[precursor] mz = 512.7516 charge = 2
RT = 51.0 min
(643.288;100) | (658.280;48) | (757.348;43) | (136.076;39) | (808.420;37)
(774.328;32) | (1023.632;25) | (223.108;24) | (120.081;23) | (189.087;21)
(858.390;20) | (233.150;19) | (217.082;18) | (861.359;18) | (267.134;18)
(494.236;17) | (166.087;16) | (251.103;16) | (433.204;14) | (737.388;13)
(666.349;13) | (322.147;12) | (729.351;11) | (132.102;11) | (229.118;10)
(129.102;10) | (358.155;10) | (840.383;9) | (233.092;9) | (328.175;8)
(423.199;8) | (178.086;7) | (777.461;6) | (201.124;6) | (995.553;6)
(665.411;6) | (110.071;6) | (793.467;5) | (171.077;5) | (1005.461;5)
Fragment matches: 132.102 = y1, 666.349 = y6, 737.388 = y7, 808.420 = y8, 217.082 = b2, 433.204 = y4-H2O, 189.087 = a2, 120.081 = immonium F
Leading candidate: SEAASKGDFL (prob. 90%)
Formula: C44H69N11O17
Precursor mass error: +1.3 ppm
Share of listed intensity explained: 21%
Bond coverage: 4 of 9
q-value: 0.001
From protein: Unconventional myosin-Ib (MYO1B, O43795)
Position in protein: 1055-1064
Organism: Homo sapiens
Stretches of unproven order: S1-E2, S5-F9
Probable co-eluting peptide: YSMPSTHAM [z=2] - 251.103 = b2, 358.155 = y3, 643.288 = y6, 774.328 = y7, 861.359 = y8

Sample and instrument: Biological source: Homo sapiens. No protease was used to prepare these peptides. Analysis was carried out on Orbitrap Ascend.